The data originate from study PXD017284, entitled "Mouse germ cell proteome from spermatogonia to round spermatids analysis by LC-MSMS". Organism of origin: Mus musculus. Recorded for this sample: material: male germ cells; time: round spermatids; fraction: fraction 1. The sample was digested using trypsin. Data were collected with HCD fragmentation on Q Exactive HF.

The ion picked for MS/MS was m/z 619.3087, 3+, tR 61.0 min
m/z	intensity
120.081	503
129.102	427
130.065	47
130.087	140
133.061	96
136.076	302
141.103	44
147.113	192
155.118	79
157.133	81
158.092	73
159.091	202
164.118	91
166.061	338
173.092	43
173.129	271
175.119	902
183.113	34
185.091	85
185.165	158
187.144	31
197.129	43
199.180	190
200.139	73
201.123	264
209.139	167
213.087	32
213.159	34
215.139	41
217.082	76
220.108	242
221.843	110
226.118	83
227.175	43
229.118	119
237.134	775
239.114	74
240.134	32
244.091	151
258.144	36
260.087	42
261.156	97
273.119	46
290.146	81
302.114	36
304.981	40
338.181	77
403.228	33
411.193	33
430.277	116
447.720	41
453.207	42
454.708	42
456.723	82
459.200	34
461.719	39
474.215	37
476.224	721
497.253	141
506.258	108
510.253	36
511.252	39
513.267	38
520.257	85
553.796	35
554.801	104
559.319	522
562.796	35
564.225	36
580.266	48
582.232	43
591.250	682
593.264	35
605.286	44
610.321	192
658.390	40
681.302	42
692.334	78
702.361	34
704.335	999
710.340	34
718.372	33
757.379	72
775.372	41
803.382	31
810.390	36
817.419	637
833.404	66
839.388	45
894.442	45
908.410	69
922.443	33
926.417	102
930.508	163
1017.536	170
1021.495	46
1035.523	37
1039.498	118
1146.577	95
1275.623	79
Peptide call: VHTDKEESLLLDWDR, very high, 99%
Formula: C81H126N22O28 | Monoisotopic mass: 1854.9112 Da | Precursor error: -3.7 ppm | Intensity explained: 58% | Bond coverage: 13 of 14 | Protein's organism: Mus musculus | Order not shown by the fragments: V1-H2
Fragment matches: 175.119 (y1) | 290.146 (y2) | 476.224 (y3) | 591.250 (y4) | 704.335 (y5) | 817.419 (y6) | 930.508 (y7) | 1017.536 (y8) | 1146.577 (y9) | 1275.623 (y10) | 702.361 (y11++) | 810.390 (y13++) | 237.134 (b2) | 338.181 (b3) | 453.207 (b4) | 710.340 (b6) | 839.388 (b7) | 926.417 (b8) | 1039.498 (b9) | 520.257 (b9++) | 158.092 (y1-NH3) | 273.119 (y2-NH3) | 459.200 (y3-NH3) | 692.334 (b6-H2O) | 411.193 (b7-H2O++) | 908.410 (b8-H2O) | 454.708 (b8-H2O++) | 1021.495 (b9-H2O) | 511.252 (b9-H2O++) | 775.372 (b13-NH3++) | 209.139 (a2) | 173.129 (internal-SL-CO) | 183.113 (internal-SL-H2O) | 199.180 (internal-LL-CO) | 201.123 (internal-SL) | 217.082 (internal-TD) | 227.175 (internal-LL) | 229.118 (internal-LD) | 239.114 (internal-HT) | 240.134 (internal-KE-H2O) | 258.144 (internal-KE) | 302.114 (internal-DW) | 474.215 (internal-TDKE) | 159.091 (imm W)